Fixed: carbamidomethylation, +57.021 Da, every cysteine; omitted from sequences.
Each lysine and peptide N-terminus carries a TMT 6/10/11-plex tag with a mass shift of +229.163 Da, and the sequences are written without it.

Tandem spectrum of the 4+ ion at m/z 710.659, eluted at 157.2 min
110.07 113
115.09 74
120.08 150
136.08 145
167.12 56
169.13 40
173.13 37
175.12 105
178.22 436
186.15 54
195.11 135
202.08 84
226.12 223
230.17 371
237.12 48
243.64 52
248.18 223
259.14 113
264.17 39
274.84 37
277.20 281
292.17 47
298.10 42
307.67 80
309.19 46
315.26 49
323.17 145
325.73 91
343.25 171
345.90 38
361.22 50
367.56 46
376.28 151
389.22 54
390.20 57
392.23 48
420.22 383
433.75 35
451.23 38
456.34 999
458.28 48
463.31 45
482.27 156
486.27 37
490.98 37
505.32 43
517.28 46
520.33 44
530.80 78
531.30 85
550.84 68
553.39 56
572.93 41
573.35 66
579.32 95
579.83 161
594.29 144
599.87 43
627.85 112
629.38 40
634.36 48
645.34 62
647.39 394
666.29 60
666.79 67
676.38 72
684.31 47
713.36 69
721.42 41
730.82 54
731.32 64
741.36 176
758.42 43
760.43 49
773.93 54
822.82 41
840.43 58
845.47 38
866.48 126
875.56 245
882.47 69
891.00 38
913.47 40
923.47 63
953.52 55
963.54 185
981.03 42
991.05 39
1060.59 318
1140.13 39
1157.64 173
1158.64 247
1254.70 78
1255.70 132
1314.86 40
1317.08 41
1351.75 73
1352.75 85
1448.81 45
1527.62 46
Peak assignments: {"y1 +R": 175.12, "y7": 866.48, "y7++": 433.75, "y8 +P": 963.54, "y8++": 482.27, "y9 +P": 1060.59, "y9++": 530.80, "y10 +P": 1157.64, "y10++": 579.32, "y11 +P": 1254.70, "y11++": 627.85, "y12 +P": 1351.75, "y12++": 676.38, "y13 +P": 1448.81, "b1 +L": 343.25, "b2 +I": 456.34, "b3 +P": 553.39, "b6 +PPQ": 875.56, "a1": 315.26, "internal PPP": 292.17, "internal PPQ": 323.17, "internal PPPP": 389.22, "internal PPPQ": 420.22, "internal PQPQ": 451.23, "internal PPPPP": 486.27, "internal PPPQP": 517.28, "internal PPPQPQ": 645.34, "tag ion": 230.17, "y9++ 13C": 531.30, "y10 13C": 1158.64, "y12 13C": 1352.75}
Putative IDs:
  LIPPPQPQPPPPPPPPPPQQQPIR - secure
Elemental formula: C132[13C]4H212N33[15N]O32
Matched intensity: 46%
Protein's organism: Mus musculus
Stretches of unproven order: P4-Q6, P7-P11, P18-I23

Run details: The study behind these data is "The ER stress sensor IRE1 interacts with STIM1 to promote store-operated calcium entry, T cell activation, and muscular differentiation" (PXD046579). Organism of origin: Mus musculus. Experimental condition: strain: mouse embryonic fibroblasts; material: cells; medium: 25 mM glucose medium; extract: Fe-NTA phosphopeptide enrichment; mixed genotypes: IRE1 knockout and IRE1 knockout with IRE1-HA re-expression. Digest: trypsin. Acquired on Orbitrap Fusion Lumos with HCD.